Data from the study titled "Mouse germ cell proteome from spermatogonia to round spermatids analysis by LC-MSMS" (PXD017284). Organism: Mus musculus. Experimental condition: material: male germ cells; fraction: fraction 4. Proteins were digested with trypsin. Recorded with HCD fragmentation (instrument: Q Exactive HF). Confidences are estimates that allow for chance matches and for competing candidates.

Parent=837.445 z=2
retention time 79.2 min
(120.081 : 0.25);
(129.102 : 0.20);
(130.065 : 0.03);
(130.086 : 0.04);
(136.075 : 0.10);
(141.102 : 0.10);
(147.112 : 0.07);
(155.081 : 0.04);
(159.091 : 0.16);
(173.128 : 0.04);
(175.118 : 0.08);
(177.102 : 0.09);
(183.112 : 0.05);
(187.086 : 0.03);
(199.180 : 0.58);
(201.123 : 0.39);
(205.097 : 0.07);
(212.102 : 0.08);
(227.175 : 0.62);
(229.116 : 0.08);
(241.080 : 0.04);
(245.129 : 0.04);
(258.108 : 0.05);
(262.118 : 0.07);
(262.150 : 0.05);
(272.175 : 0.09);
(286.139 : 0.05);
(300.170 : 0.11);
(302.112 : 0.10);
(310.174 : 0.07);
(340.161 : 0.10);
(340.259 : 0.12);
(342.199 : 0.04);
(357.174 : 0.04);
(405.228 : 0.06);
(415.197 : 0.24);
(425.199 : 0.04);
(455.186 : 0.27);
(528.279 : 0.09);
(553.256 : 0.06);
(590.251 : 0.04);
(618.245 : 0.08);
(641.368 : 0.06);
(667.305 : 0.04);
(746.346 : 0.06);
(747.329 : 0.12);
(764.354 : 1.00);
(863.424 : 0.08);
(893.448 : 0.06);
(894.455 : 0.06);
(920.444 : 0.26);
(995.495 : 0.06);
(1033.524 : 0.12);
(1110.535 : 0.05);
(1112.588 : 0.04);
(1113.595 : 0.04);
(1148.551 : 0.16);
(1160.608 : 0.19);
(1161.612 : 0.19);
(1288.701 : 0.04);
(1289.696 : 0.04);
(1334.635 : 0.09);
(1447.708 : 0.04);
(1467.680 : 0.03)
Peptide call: IILWDIGVPNQDYK
Confidence: high
Modifications: none
Elemental formula: C79H120N18O22
Intensity explained: 74%
Order not fixed by the main ion series: none
Annotated peaks: 764.35 is y6, 227.18 is b2, 199.18 is a2, 201.12 is int DI-CO, 455.19 is int PNQD, 920.44 is y8, 415.20 is int LWD, 129.10 is y1-H2O, 159.09 is immonium W, 1148.55 is y10, 747.33 is y6-NH3, 340.26 is b3, 1033.52 is y9, 300.17 is int LW, 136.08 is immonium Y, 302.11 is int WD, 340.16 is int PNQ, 1334.64 is y11, 528.28 is int ILWD, 272.18 is int LW-CO, 863.42 is y7, 212.10 is int PN, 618.25 is int PNQDY, 229.12 is int DI, 310.17 is y2, 147.11 is y1, 641.37 is b5, 746.35 is y6-H2O, 553.26 is y4, 286.14 is int DIG, 667.31 is y5, 130.09 is y1-NH3, 1447.71 is y12, 425.20 is y3